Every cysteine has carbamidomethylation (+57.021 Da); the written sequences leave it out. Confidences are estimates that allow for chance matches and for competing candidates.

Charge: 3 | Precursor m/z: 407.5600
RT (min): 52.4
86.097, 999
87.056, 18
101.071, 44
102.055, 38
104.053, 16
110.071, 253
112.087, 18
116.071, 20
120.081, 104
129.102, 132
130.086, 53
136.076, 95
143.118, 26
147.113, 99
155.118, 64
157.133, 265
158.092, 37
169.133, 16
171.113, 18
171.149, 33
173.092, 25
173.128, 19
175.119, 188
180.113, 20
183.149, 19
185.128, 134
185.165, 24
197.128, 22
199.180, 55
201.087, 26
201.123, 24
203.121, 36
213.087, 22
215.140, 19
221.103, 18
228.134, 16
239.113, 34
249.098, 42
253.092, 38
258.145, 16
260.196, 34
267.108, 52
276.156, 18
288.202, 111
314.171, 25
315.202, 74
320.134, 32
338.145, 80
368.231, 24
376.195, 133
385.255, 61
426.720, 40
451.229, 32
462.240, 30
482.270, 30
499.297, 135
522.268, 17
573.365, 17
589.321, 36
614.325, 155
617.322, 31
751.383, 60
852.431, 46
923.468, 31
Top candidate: LALATHDNPLR 0.90
Chemical formula: C53H89N17O16
Calculated mass: 1219.6673 Da
Precursor mass error: -7.5 ppm
From protein: Sarcoplasmic/endoplasmic reticulum calcium ATPase 2 (ATP2A2, P16615)
Measured neutral mass: 1219.658 Da
Residues whose order the peaks leave open: L1-A2
Peak identities: 175.119 (y1), 288.202 (y2), 385.255 (y3), 499.297 (y4), 614.325 (y5), 751.383 (y6), 376.195 (y6(2+)), 852.431 (y7), 426.720 (y7(2+)), 923.468 (y8), 462.240 (y8(2+)), 185.128 (b2), 158.092 (y1-NH3), 368.231 (y3-NH3), 482.270 (y4-NH3), 157.133 (a2), 173.092 (internal-AT), 221.103 (internal-TH-H2O), 239.113 (internal-TH), 253.092 (internal-HD), 86.097 (L/I immonium), 87.056 (N immonium), 110.071 (H immonium), 112.087 (R-NH3 immonium)

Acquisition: The biological material was derived from Homo sapiens. The sample: material: colon mucosa biopsy (sigmoid); clinical group: ulcerative colitis (non-inflamed tissue); method: nanoLC C18, Q Exactive Plus, positive DDA, label-free. Fragmentation type: HCD.